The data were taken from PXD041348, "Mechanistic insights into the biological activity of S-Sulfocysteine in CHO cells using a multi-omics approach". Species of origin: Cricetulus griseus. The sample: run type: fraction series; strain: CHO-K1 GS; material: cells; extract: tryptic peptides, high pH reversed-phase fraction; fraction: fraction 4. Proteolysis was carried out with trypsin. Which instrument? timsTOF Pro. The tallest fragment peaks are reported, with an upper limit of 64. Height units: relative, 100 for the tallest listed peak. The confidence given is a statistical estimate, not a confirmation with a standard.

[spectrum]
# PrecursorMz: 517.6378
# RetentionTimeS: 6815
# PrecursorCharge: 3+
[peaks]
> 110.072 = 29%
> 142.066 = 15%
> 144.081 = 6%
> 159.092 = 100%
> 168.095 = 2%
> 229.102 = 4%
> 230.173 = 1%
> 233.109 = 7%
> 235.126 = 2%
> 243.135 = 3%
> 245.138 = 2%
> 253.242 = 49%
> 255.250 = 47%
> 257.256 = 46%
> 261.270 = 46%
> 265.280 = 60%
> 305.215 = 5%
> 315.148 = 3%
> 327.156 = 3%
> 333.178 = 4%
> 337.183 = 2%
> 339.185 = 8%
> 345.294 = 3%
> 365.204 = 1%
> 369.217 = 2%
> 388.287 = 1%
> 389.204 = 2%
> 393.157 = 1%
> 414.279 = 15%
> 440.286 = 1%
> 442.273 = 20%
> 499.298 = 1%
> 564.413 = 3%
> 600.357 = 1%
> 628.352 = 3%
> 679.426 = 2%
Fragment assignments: {"564.413": "y2 +K(tmtpro)L", "679.426": "y3 +D", "442.273": "b1 +(tmtpro)-H", "628.352": "b2 +W", "414.279": "a1", "600.357": "a2", "110.072": "H immonium", "159.092": "W immonium", "305.215": "cleaved tag"}
Assignment: (tmtpro)-HWMLDK(tmtpro)L
Reliability: outside chance, 30%